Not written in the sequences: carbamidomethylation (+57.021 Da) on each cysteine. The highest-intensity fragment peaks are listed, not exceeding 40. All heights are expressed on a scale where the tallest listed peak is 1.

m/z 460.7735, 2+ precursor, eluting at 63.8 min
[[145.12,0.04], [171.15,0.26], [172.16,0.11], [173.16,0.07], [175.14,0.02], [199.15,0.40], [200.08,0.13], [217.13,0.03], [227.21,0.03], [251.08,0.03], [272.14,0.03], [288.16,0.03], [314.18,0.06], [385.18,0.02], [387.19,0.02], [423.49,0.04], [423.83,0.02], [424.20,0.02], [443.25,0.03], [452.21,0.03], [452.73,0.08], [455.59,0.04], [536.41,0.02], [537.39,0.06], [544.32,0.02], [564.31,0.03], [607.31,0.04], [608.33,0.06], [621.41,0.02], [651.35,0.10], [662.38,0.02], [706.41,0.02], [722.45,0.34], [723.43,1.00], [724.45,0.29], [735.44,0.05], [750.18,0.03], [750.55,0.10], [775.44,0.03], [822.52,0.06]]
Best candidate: VVDALYLK - very high
Molecular formula: C44H73N9O12
Intensity explained: 30%
Backbone bonds with an ion: 3 of 7
Precursor neutral mass: 919.532 Da
Fragment matches:
171.15,a2+
199.15,b2+
314.18,b3+
385.18,b4+
536.41,y4+
607.31,y5+
722.45,y6+

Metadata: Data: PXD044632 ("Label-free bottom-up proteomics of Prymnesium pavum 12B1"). The sample derives from Prymnesium parvum. Sample conditions: strain: 12B1; material: lyophilized cell pellet; extract: tryptic peptides (urea/SDS lysate). Peptides were generated by digestion with trypsin. Tandem mass spectra were obtained on Orbitrap Fusion by means of CID fragmentation. MS2 resolution: low (0.5 m/z tolerance).